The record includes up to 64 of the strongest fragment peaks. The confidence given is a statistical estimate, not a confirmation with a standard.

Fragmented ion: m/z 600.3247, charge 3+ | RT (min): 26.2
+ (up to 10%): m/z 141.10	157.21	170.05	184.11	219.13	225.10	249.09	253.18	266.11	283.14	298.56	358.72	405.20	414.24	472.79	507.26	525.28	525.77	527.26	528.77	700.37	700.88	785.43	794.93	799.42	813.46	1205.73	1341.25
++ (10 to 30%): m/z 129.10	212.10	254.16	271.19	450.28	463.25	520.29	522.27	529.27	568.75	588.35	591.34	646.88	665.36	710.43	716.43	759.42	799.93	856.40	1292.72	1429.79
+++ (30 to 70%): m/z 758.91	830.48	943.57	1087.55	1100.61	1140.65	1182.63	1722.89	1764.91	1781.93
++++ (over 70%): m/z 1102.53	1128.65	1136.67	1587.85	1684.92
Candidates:
#1 NPASHSYVLNKTRAAAV	0.99
Modifications: none; Chemical formula: C78H127N25O24; Calculated monoisotopic mass: 1797.9486 Da; Precursor mass error: +2.0 ppm; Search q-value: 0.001; Neutral mass: 1797.952 Da; Stretches of unproven order: S6-V8, T12-V17
Peak annotations: a2 at 184.11, b2 at 212.10, b3-NH3 at 266.11, b3 at 283.14, y7^2 at 358.72, int SYVL at 463.25, y6 at 588.35, y12^2 at 646.88, y7 at 716.43, y14^2 at 758.91, y15-H2O^2 at 785.43, y8-NH3 at 813.46, y8 at 830.48, b8 at 856.40, y9 at 943.57, y12 at 1292.72, y13 at 1429.79, y15 at 1587.85, y16 at 1684.92

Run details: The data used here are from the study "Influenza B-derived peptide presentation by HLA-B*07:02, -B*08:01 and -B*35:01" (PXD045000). Species of origin: Homo sapiens. Take into account that no protease digestion was applied to these peptides. Analysis was carried out on Q Exactive.